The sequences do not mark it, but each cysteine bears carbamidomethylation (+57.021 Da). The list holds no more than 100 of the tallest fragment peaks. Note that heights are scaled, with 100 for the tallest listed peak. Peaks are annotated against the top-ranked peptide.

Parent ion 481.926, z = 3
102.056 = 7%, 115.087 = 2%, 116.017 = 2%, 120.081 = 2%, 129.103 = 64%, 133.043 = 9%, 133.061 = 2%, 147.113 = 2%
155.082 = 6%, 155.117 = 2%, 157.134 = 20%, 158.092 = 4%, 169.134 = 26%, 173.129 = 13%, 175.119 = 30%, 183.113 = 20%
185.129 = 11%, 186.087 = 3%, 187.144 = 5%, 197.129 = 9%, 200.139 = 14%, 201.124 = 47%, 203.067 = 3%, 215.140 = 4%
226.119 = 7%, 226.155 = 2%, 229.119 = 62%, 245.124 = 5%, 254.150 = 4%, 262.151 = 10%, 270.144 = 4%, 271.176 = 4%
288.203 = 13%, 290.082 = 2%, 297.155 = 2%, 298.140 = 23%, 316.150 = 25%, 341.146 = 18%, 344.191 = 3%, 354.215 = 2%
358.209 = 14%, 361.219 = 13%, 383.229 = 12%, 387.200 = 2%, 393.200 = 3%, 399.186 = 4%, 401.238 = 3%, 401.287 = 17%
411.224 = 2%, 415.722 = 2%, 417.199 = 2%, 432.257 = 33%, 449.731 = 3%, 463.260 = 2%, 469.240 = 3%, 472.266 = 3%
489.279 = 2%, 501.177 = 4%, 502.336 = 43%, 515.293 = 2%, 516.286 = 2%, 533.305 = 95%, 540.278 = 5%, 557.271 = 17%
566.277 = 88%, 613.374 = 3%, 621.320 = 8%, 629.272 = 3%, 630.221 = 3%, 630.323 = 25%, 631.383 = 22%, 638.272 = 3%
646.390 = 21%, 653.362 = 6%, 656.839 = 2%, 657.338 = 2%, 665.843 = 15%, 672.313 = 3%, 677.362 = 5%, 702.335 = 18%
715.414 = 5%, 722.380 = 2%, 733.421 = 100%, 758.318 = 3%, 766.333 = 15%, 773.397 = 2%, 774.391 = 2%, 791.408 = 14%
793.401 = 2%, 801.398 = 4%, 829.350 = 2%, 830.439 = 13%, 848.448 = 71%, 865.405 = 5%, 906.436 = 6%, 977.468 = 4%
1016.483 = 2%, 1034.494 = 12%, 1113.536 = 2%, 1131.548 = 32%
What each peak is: 566.277: y10++; 502.336: y4+; 1131.548: y10+; 175.119: y1+; 630.323: y11++; 631.383: y5+; 157.134: a2+; 341.146: PGAD internal; 401.287: y3+; 557.271: y10-H2O++; 665.843: y12++; 791.408: y6+; 288.203: y2+; 1034.494: y9+; 185.129: b2+; 197.129: b4-NH3++; 133.043: immonium C(cam); 621.320: y11-H2O++; 102.056: immonium E; 226.119: PGA internal; 906.436: y7+; 653.362: b7+; 977.468: y8+; 501.177: PGADC internal; 271.176: y2-NH3+; 158.092: y1-NH3+; 630.221: PGADCE internal; 613.374: y5-H2O+; 722.380: parent++; 1113.536: y10-H2O+; 773.397: y6-H2O+; 387.200: y6-H2O++; 657.338: y12-H2O++ 13C; 354.215: AKPG internal; 1016.483: y9-H2O+; 656.839: y12-H2O++
First choice: IAKPGADCETLIR
Conf.: 99%
Molecular formula: C61H106N18O20S; Calculated monoisotopic mass: 1442.7551 Da; Matched intensity: 36%; From protein: Holliday junction branch migration complex subunit RuvA (ruvA, Q7N548); Position in protein: 186-198; Observed mass: 1442.756 Da; Residues whose order the peaks leave open: none
Probable second peptide in the scan: IDSLTAVSR (2+), giving 229.119: b2+; 262.151: y2+; 316.150: b3+; 361.219: y3+; 432.257: y4+; 533.305: y5+; 646.390: y6+; 733.421: y7+; 848.448: y8+

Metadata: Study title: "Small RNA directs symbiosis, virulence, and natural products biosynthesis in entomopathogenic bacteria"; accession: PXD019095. The sample was sourced from Photorhabdus laumondii. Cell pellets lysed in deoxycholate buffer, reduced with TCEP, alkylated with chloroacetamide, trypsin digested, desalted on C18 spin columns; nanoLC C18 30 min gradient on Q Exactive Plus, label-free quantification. Digestion of the proteins employed trypsin.